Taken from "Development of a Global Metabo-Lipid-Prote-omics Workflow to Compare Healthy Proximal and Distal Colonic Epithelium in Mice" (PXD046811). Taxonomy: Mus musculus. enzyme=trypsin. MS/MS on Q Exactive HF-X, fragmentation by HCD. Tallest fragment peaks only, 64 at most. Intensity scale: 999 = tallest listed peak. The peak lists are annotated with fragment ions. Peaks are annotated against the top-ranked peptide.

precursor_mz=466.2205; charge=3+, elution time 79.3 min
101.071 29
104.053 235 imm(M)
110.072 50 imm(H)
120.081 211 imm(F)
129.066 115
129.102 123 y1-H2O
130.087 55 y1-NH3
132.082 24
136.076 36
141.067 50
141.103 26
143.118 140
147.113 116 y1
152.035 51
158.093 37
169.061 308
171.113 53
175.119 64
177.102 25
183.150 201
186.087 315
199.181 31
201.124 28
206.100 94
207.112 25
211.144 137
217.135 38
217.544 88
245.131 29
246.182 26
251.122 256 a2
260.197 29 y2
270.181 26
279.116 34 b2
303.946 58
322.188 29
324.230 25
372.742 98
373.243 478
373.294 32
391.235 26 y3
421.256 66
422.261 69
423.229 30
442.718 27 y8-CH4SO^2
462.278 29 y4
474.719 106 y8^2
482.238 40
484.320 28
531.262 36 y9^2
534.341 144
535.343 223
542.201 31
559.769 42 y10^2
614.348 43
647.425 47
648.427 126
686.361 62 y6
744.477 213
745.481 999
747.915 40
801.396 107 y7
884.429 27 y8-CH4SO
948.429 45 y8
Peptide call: MFGLM(+15.99)N(+0.98)SHAMLK (confidence 0.98)
Modifications: oxidation on M5 and deamidation on N6
Calculated mass: 1395.6349 Da
Protein: Basement membrane-specific heparan sulfate proteoglycan core protein (Hspg2, Q05793)
Taxon: Mus musculus
Precursor neutral mass: 1395.640 Da
Residues the ladder does not order: M1-F2, S7-H8